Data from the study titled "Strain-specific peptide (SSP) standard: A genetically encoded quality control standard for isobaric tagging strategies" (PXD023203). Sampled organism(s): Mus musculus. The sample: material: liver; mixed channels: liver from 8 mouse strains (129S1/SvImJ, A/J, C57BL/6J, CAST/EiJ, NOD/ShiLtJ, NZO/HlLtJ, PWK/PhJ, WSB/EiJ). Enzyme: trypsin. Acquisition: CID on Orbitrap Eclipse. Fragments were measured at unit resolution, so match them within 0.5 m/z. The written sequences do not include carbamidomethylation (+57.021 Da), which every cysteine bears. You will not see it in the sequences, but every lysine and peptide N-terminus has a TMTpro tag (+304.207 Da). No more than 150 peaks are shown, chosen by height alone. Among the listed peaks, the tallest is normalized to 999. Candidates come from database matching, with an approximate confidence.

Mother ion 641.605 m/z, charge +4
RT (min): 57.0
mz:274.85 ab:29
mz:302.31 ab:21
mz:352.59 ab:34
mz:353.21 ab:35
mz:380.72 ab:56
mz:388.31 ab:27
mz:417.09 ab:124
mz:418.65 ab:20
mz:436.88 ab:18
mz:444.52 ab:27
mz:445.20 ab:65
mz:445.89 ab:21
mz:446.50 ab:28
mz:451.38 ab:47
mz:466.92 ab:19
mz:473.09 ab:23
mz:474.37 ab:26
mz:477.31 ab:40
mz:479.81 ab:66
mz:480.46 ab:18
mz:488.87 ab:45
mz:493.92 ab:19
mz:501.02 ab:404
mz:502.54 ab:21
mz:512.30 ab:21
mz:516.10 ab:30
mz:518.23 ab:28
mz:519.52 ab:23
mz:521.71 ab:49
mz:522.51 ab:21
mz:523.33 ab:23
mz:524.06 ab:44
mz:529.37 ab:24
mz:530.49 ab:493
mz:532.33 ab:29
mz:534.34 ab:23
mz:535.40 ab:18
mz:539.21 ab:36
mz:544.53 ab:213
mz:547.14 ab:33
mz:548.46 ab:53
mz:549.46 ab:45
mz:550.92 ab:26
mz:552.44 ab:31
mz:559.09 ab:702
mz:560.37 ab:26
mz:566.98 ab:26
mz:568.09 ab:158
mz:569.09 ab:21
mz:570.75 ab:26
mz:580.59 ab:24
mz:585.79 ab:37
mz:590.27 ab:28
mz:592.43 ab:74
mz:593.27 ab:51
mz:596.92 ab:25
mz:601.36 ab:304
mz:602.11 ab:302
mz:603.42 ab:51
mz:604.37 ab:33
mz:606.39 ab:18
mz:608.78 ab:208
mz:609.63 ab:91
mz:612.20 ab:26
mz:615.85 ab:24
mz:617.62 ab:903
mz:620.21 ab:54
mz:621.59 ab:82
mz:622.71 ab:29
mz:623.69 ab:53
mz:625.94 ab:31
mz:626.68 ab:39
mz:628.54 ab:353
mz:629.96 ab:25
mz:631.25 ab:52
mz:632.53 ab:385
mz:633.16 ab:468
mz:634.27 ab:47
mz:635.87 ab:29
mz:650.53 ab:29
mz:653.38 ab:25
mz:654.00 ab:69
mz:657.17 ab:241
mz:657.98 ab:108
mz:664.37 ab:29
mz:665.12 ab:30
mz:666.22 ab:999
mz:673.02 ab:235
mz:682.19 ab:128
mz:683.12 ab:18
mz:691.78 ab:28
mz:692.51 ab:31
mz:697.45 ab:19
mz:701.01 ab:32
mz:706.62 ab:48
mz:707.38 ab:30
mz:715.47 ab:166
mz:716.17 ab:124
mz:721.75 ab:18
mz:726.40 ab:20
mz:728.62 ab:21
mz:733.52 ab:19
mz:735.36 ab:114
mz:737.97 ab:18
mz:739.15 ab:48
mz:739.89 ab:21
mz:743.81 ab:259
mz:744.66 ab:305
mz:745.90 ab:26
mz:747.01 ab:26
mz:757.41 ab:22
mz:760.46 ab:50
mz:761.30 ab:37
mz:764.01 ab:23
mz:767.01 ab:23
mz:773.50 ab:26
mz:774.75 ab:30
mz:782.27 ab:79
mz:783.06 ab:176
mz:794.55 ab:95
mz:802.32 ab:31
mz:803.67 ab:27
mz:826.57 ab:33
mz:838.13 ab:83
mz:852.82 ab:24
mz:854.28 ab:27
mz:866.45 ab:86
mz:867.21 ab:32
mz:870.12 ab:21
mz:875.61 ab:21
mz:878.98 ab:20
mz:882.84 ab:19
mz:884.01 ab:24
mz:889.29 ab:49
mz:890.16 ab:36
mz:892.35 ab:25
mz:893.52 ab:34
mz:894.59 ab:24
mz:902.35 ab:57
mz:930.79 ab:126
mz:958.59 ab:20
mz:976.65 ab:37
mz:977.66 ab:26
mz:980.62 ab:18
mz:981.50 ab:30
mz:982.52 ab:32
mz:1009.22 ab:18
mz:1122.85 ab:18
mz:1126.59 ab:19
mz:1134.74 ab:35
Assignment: VNLEESTGVENSPAGARPK
Est. probability: 99%
Mods: only the fixed ones
Intensity explained: 43%
Cleavages seen: 14 of 18
Protein: Sec1 family domain-containing protein 1 (Scfd1, Q8BRF7)
Location: 289-307
Taxon: Mus musculus
Order not shown by the fragments: V1-N2, L3-E4, P13-A14, G15-A16
Assignments:
- y(1), 451.38
- y(2), 548.46
- y(5)^2, 417.09
- y(7)^2, 501.02
- y(8)^2, 544.53
- y(9)^2, 601.36
- y(10)^2, 666.22
- y(11)^2, 715.47
- y(12)^2, 743.81
- y(13)^2, 794.55
- y(14)^2, 838.13
- y(14)^3, 559.09
- b(2), 518.23
- b(4), 760.46
- b(8)^2, 568.09
- b(9)^2, 617.62
- b(10)^2, 682.19
- b(14)^2, 866.45
- b(16)^2, 930.79
- b(10)-H2O^2, 673.02
- y(12)-NH3^2 or y(12)-H2O^2, 735.36